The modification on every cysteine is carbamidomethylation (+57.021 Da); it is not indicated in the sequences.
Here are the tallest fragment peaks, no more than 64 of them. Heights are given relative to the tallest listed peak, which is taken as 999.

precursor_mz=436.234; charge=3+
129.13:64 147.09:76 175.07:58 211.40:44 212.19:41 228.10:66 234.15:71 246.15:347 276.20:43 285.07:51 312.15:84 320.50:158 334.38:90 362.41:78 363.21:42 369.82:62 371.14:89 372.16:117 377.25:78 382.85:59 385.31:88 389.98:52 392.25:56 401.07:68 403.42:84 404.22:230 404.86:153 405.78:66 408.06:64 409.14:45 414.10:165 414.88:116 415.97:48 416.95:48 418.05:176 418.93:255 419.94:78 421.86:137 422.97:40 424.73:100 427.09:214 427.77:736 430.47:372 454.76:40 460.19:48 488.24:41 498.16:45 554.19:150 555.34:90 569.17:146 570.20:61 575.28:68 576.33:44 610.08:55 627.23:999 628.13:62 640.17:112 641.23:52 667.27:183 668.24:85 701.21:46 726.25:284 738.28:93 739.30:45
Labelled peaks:
y1 +R 175.07
y2 +H 312.15
y4 +EQ 569.17
y5 +A 640.17
y5^2 320.50
y6^2 +I 377.25
b4 554.19
b5 +I 667.27
b5^2 334.38
b6 +A 738.28
b6^2 369.82
p-H2O^3 430.47
y4+i 570.20
y5+i 641.23
b5+i 668.24
b6+i 739.30
Proposed peptides:
1. (+26)-LREEIAEQHR - 55%
Measured neutral mass: 1305.680 Da

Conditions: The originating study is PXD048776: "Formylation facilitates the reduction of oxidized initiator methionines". The sample was sourced from Escherichia coli. The sample: method: C18 nanoLC, Orbitrap Fusion Lumos, positive mode, DDA CID. The peptides result from digestion with trypsin. The data were collected using CID fragmentation. Expect fragment mass errors of up to 0.5 m/z.